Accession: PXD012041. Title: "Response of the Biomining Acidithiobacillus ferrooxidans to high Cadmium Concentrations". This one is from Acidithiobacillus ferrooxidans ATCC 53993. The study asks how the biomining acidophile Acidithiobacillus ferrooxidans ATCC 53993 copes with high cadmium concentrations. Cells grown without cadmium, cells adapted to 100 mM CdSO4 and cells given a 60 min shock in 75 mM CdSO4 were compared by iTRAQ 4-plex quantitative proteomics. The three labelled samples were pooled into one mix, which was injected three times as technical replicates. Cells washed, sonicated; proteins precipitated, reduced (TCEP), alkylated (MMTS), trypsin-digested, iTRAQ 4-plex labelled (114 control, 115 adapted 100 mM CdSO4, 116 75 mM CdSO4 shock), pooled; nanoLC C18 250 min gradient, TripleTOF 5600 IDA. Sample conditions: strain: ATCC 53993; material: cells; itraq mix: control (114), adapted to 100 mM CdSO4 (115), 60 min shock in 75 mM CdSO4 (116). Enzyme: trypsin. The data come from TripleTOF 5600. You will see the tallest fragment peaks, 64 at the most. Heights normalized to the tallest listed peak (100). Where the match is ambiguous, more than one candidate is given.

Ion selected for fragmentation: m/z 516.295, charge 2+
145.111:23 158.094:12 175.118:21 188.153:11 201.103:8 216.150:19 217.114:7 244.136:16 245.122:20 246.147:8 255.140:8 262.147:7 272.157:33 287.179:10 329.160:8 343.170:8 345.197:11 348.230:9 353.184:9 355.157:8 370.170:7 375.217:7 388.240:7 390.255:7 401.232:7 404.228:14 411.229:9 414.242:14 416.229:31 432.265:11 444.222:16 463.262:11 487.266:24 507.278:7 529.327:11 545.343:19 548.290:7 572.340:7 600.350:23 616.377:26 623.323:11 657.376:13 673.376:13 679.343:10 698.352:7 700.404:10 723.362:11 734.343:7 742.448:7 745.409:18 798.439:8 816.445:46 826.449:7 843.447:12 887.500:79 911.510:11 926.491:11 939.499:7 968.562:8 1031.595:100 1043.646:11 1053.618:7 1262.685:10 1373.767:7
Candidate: [iTRAQ4plex]-AAEALGLSR [99%]
Chemical formula: C41[13C]3H78N13[15N]O14; Calculated monoisotopic mass: 1030.5893 Da; Intensity explained: 49%; Bonds covered: 8 of 8; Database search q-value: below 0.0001; Source protein: Sigma-54-dependent Fis family transcriptional regulator (DN052_04145, A0A2W1K713); Organism: Acidithiobacillus ferrooxidans; Measured neutral mass: 1030.575 Da; Order not fixed by the main ion series: none
Peak identities: 175.118 (y1); 262.147 (y2); 432.265 (y4); 545.343 (y5); 616.377 (y6); 745.409 (y7); 816.445 (y8); 216.150 (b1); 287.179 (b2); 416.229 (b3); 487.266 (b4); 600.350 (b5); 657.376 (b6); 158.094 (y1-NH3); 244.136 (y2-H2O); 245.122 (y2-NH3); 414.242 (y4-H2O); 798.439 (y8-H2O); 188.153 (a1); 1031.595 (precursor); 145.111 (whole tag)